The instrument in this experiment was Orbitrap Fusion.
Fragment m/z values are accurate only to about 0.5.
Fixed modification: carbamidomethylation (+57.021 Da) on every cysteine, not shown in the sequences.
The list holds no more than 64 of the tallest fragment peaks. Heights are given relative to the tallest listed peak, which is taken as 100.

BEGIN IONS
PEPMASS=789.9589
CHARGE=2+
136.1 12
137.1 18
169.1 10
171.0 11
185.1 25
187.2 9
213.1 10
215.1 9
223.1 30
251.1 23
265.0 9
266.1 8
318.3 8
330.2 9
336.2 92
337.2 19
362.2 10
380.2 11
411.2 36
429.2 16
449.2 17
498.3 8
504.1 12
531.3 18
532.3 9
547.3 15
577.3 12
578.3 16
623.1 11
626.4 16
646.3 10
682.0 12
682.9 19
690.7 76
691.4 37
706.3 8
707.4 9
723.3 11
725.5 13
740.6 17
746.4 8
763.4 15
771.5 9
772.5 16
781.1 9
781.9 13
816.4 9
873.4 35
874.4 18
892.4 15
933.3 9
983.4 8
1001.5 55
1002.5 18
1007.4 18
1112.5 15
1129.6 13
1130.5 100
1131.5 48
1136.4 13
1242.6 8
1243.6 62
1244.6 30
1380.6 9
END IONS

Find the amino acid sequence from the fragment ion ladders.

The uncharged mass of the precursor at m/z 789.9589 (2+) is 1577.903 Da.

The y ladder begins at 19.018 (water plus a proton) and is read from the C-terminus:
y? 185.1: +166.1 = an open gap
y? 411.2: +226.1 = a mass that would fit E + P, or L/I + L/I
y? 547.3: +136.1 = an open gap
y? 646.3: +99.0 = V
y? 816.4: +170.1 = a mass that would fit A + V, or G + L/I
y? 873.4: +57.0 = G
y? 1001.5: +128.1 = K/Q
y? 1130.5: +129.0 = E
y? 1243.6: +113.1 = L/I
y? 1380.6: +137.0 = H
Remainder from the last y ion to MH+: 198.3 = a mass that would fit P + T, or V + V

Reading from the N-terminal end, the b series starts at a proton (1.007):
b? 336.2: +335.2 = an open gap
b? 449.2: +113.0 = L/I
b? 578.3: +129.1 = E
b? 706.3: +128.0 = K/Q
b? 763.4: +57.1 = G
b? 933.3: +169.9 = a mass that would fit A + V, or G + L/I

Combined: <198.3>HLE(K/Q)G<169.9>V<136.1><226.1><166.1>. These steps give only the mass of each gap. Any L could be I.

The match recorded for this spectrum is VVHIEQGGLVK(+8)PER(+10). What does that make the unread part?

VV weighs 198.137, for the gap of 198.3.
GL weighs 170.106, for the gap of 169.9.
K(+8) weighs 136.109, for the gap of 136.1.
PE weighs 226.095, for the gap of 226.1.
R(+10) weighs 166.109, for the gap of 166.1.
Total: 1577.901 Da calculated, 1577.903 Da from the precursor.

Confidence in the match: 0.99
Peak identities:
185.1 y_1+
411.2 y_3+
547.3 y_4+
646.3 y_5+
816.4 y_7+
873.4 y_8+
1001.5 y_9+
1130.5 y_10+
1243.6 y_11+
1380.6 y_12+
690.7 y_12++
740.6 y_13++
336.2 b_3+
449.2 b_4+
578.3 b_5+
706.3 b_6+
763.4 b_7+
933.3 b_9+
1112.5 y_10-H2O+
746.4 b_7-NH3+
171.0 a_2+
781.1 prec-H2O++
874.4 y_8+ M+1
1002.5 y_9+ M+1
1131.5 y_10+ M+1
1244.6 y_11+ M+1